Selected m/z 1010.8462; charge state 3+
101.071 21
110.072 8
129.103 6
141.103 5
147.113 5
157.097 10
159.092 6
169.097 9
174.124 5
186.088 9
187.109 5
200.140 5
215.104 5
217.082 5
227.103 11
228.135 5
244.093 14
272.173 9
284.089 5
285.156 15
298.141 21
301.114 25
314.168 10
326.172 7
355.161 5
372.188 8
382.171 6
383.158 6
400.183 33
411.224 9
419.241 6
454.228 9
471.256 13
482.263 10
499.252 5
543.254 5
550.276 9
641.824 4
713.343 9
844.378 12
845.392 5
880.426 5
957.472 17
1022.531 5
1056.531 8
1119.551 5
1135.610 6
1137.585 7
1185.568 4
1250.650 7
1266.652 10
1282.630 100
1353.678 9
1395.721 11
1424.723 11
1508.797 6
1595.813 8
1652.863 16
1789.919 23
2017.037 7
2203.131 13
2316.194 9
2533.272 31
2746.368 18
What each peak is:
101.071	imm Q
110.072	imm H
129.103	a2+
157.097	b2+
159.092	imm W
169.097	internal VS-H2O
186.088	internal GQ
187.109	internal VS
200.140	internal NI-CO
215.104	internal DV
217.082	internal SE
227.103	internal PE
228.135	internal NI
244.093	internal QD
272.173	y2+
285.156	b3+
301.114	internal GQD
326.172	internal PEV
372.188	a4+
382.171	b4-H2O+
383.158	b4-NH3+
400.183	b4+
419.241	y3+
471.256	a5+
499.252	b5+
543.254	internal EIWN
550.276	y4+
641.824	y10++
713.343	y5+
844.378	y6+
957.472	y7+
1056.531	y8+
1185.568	y9+
1266.652	y21++
1282.630	y10+
1395.721	y11+
1508.797	y12+
1595.813	y13+
1652.863	y14+
1789.919	y15+
2017.037	y17+
2203.131	y18+
2316.194	y19+
2746.368	y23+
Top hit: VGQDVSEIWNIHGSILPEVLMYMFPR
Confidence: 99%
Mass error: +0.8 ppm | Explained intensity: 76% | Bonds covered: 21 of 25 | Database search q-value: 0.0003 | Protein: SPbeta prophage-derived stress response protein SCP1 (yorD, P68575) | Residues: 5-30 | Species: Bacillus subtilis | Neutral mass: 3029.517 Da | Stretches of unproven order: V1-G2, S6-E7, N10-I11, P25-R26

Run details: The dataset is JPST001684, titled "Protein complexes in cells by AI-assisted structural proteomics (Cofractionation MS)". The sample comes from Bacillus subtilis subsp. subtilis str. 168. Recorded for this sample: strain: 168. The digest was prepared with trypsin. The data come from Q Exactive.